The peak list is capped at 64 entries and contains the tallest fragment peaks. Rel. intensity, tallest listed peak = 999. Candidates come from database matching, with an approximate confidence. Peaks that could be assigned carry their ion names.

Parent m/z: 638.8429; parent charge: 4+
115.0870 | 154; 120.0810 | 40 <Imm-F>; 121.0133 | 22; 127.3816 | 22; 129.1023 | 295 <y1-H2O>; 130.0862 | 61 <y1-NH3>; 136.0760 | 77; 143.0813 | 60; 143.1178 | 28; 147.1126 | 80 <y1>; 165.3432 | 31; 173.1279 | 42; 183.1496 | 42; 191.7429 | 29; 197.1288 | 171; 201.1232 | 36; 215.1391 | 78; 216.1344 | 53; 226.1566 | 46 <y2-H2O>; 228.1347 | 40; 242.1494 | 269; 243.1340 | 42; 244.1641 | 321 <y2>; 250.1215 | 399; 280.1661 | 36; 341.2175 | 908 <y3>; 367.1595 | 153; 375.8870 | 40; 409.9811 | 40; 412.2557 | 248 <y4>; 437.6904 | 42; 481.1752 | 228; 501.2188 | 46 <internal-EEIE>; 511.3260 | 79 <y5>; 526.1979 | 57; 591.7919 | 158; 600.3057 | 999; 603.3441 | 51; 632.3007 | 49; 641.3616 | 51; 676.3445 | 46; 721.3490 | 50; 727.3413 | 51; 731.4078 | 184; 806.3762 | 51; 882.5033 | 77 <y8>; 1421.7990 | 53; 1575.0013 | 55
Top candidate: (+43.01)-AAVLWEQKQPFSIEEIEVAPPK [very likely, 85%]; AAVLWEQK(+43.01)QPFSIEEIEVAPPK [long shot, 5%]
The peaks do not settle the modification site.
Bond coverage: 6 of 21
Protein: All-trans-retinol dehydrogenase [NAD(+)] ADH7 (ADH7, P40394)
Species: Homo sapiens

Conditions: Source species: Homo sapiens. Enzyme: trypsin. Fragmentation = HCD.